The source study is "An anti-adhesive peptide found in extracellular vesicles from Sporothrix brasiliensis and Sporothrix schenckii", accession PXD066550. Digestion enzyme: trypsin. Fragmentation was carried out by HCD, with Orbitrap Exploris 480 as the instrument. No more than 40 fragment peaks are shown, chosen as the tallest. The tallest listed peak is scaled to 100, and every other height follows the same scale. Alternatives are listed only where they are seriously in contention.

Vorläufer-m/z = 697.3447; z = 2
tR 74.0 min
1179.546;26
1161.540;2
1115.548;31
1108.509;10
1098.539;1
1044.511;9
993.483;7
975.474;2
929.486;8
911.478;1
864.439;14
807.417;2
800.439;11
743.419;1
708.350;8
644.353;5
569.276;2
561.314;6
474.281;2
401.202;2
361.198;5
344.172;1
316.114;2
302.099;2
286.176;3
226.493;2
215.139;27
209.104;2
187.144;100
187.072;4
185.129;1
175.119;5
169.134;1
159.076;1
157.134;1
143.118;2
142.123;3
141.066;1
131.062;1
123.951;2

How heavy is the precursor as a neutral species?
Mass (neutral) 1392.675 Da, computed as (m/z − 1.00728) × 2.

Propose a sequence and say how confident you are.
TIADEGVM[Oxidation]SLWR
Conf.: near certain

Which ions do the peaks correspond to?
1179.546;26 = y10
1161.540;2 = y10-H2O
1115.548;31 = y10-CH4SO
1108.509;10 = y9
1098.539;1 = ?
1044.511;9 = y9-CH4SO
993.483;7 = y8
975.474;2 = y8-H2O
929.486;8 = y8-CH4SO
911.478;1 = ?
864.439;14 = y7
807.417;2 = y6
800.439;11 = y7-CH4SO
743.419;1 = y6-CH4SO
708.350;8 = y5
644.353;5 = y5-CH4SO
569.276;2 = ?
561.314;6 = y4
474.281;2 = y3
401.202;2 = b4
361.198;5 = y2
344.172;1 = y2-NH3
316.114;2 = int. ADE
302.099;2 = int. DEG
286.176;3 = b3
226.493;2 = ?
215.139;27 = b2
209.104;2 = ?
187.144;100 = a2
187.072;4 = int. AD
185.129;1 = int. IA
175.119;5 = y1
169.134;1 = ?
159.076;1 = int. AD-CO
157.134;1 = int. IA-CO
143.118;2 = ?
142.123;3 = ?
141.066;1 = ?
131.062;1 = ?
123.951;2 = ?

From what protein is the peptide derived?
ADP/ATP translocase (PET9, A0ABP0CNR1, Sporothrix eucalyptigena), residues 69 to 80.

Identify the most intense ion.
The ion at m/z 187.144 is a2, corresponding to the first 2 residues (TI), charge 1+, minus CO.